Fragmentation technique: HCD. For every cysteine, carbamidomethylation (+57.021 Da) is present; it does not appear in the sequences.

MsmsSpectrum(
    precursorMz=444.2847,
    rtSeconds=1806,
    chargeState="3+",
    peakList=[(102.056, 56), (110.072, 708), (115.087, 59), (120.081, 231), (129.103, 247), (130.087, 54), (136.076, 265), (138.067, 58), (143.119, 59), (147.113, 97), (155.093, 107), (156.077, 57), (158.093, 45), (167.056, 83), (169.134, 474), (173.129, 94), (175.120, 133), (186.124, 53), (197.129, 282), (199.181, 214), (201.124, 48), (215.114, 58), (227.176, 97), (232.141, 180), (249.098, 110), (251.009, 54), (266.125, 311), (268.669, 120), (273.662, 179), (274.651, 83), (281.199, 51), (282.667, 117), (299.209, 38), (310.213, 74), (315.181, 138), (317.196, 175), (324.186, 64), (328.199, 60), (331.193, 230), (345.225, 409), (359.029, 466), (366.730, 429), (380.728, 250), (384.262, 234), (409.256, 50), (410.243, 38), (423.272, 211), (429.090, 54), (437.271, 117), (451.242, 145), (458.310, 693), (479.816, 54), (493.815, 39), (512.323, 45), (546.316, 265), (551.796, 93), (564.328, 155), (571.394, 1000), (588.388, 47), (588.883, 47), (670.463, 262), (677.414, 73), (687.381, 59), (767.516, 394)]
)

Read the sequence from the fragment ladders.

Since the precursor at m/z 444.2847 has charge 3+, its neutral mass is 1329.832 Da.

Series: y; read from: C-terminus; start: water plus a proton (19.018):
y1 175.120: +156.102 = R
y2 232.141: +57.021 = G
y3 345.225: +113.084 = L/I
y4 458.310: +113.085 = L/I
y5 571.394: +113.084 = L/I
y6 670.463: +99.069 = V
y7 767.516: +97.053 = P
From the final y ion to the full peptide (MH+): 563.32 = an open gap

Series: b; read from: N-terminus; start: a proton (1.007):
b2 266.125: +265.118 = a gap consistent with H + Q
b4 451.242: +185.117 = a gap consistent with G + K
b5 564.328: +113.086 = L/I

What the steps support is [gap 265.118][gap 185.117]LPVLLLGR; they leave the rest open. Read L as L or I.

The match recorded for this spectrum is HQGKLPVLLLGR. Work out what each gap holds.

HQ accounts for the 265.118 gap (calc. 265.117).
GK accounts for the 185.117 gap (calc. 185.116).
The peptide's calculated mass is 1329.824 Da.

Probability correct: 99%
Fragment annotation: 175.120: y1, 232.141: y2, 345.225: y3, 458.310: y4, 571.394: y5, 670.463: y6, 767.516: y7, 384.262: y7++, 266.125: b2, 451.242: b4, 564.328: b5, 282.667: b5++, 331.193: b6++, 380.728: b7++, 437.271: b8++, 493.815: b9++, 158.093: y1-NH3, 215.114: y2-NH3, 328.199: y3-NH3, 588.883: y11-NH3++, 249.098: b2-NH3, 546.316: b5-H2O, 273.662: b5-H2O++, 169.134: int. PV-CO, 186.124: int. GK, 197.129: int. PV, 199.181: int. LL-CO, 227.176: int. LL, 299.209: int. GKL, 310.213: int. LPV, 110.072: imm(H)